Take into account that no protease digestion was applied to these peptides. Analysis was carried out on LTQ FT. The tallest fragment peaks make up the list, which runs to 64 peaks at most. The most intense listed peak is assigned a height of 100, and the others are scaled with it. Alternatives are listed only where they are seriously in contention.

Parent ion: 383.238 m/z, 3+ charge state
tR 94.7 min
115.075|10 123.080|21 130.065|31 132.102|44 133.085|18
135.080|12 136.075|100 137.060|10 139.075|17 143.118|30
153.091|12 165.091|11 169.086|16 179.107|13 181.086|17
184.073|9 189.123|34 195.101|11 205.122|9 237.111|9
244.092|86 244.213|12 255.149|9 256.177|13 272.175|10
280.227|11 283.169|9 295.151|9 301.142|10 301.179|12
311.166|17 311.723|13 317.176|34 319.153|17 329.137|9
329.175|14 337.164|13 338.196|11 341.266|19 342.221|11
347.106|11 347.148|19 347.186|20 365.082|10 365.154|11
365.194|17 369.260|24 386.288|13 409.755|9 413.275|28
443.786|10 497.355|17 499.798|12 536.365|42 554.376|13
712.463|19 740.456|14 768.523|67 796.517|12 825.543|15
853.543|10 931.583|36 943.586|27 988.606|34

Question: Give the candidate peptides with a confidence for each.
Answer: RVIKWLYGL (secure)

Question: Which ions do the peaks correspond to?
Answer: 132.102 -> y1 | 136.075 -> imm(Y) | 189.123 -> y2 | 256.177 -> b2 | 341.266 -> a3 | 342.221 -> b5^2 | 369.260 -> b3 | 497.355 -> b4 | 499.798 -> b8-H2O^2 | 768.523 -> a6 | 796.517 -> b6

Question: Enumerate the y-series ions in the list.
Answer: y1 and y2.

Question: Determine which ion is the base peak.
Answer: The signal at m/z 136.075 is annotated imm(Y): the immonium ion of tyrosine.

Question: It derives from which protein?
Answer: Protein FAM110A (FAM110A, Q9BQ89), residues 276 to 284.